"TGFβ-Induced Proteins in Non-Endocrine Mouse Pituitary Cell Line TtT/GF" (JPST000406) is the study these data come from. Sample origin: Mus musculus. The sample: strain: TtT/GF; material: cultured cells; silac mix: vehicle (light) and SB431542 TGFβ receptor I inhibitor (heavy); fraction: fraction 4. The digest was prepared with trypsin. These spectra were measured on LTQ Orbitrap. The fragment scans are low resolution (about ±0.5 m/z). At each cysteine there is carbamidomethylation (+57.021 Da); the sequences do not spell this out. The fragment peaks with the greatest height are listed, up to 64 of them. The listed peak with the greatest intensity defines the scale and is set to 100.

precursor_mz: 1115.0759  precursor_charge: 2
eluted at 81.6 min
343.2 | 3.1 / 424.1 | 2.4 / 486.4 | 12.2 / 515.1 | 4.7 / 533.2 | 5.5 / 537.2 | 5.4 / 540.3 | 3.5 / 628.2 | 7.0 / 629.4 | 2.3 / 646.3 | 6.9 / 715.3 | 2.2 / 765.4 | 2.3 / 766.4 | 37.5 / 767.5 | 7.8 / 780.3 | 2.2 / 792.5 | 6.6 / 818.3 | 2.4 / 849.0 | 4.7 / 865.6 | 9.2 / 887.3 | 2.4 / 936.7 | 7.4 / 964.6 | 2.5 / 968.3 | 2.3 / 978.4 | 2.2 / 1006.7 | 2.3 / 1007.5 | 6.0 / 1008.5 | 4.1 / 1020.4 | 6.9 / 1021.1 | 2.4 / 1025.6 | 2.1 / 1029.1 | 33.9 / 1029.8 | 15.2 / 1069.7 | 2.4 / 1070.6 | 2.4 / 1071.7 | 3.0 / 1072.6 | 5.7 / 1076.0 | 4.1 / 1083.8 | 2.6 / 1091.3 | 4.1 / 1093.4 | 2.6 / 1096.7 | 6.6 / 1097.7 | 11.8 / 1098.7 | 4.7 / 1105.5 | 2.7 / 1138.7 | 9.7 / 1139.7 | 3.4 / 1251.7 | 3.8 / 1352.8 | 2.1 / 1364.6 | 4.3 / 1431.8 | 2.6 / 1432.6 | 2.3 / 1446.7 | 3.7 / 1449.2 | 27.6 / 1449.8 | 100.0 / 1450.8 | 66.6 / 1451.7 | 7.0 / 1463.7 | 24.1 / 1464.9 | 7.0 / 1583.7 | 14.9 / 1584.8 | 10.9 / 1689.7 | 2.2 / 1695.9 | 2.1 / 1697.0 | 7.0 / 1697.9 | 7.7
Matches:
1) GDCTVLK(+6)PTLMAAVPEIMDR(+6): 0.99
Molecular formula: C82[13C]12H161N25O30S3; Precursor error: -1.5 ppm; From protein: Long-chain-fatty-acid--CoA ligase 4 (Acsl4, Q9QUJ7); Protein positions: 361-380
Assignments: y4 at 540.3, y6 at 766.4, y7 at 865.6, y8 at 936.7, y9 at 1007.5, y10 at 1138.7, y11 at 1251.7, y12 at 1352.8, y13 at 1449.8, y14 at 1583.7, y14++ at 792.5, y15 at 1697.0, y15++ at 849.0, y18++ at 1029.1, b5 at 533.2, b6 at 646.3, b7 at 780.3, b9 at 978.4, b13 at 1364.6, b14 at 1463.7, y13-H2O at 1431.8, b5-H2O at 515.1, b6-H2O at 628.2, b14-NH3 at 1446.7, b6-H2O M+1 at 629.4, y6 M+1 at 767.5, y9 M+1 at 1008.5, y10 M+1 at 1139.7, y13-H2O M+1 at 1432.6, y13 M+1 at 1450.8, b14 M+1 at 1464.9, y14 M+1 at 1584.8, y15 M+1 at 1697.9